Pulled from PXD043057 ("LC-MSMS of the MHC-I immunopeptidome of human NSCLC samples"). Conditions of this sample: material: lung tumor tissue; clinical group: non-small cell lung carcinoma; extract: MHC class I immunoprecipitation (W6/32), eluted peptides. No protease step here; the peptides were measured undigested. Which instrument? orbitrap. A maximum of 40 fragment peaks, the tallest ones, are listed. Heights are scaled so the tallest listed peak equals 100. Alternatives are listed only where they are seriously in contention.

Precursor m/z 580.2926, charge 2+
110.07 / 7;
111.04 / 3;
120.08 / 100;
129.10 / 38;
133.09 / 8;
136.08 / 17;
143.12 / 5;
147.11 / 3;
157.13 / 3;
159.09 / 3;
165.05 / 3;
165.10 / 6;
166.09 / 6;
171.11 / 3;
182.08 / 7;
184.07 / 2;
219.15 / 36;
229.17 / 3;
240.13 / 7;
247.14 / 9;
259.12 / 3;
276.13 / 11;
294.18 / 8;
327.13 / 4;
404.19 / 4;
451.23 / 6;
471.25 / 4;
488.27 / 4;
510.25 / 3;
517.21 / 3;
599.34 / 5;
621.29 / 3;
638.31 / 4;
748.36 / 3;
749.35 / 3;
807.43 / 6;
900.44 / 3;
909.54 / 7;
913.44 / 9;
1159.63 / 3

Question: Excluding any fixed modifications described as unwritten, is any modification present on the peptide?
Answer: None to report.

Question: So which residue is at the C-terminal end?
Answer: F = phenylalanine.

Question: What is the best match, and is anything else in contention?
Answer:
1. FVFQQSEKF: 0.99

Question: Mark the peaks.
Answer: 166.09 y1; 294.18 y2; 510.25 y4; 638.31 y5; 913.44 y7; 247.14 b2; 621.29 y5-NH3; 748.36 y6-H2O; 749.35 y6-NH3; 219.15 a2; 276.13 int. FQ; 404.19 int. FQQ; 120.08 immonium F

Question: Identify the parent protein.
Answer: Inhibitor of nuclear factor kappa-B kinase-interacting protein (IKBIP, Q70UQ0), residues 61 to 69.

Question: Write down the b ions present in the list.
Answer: b2.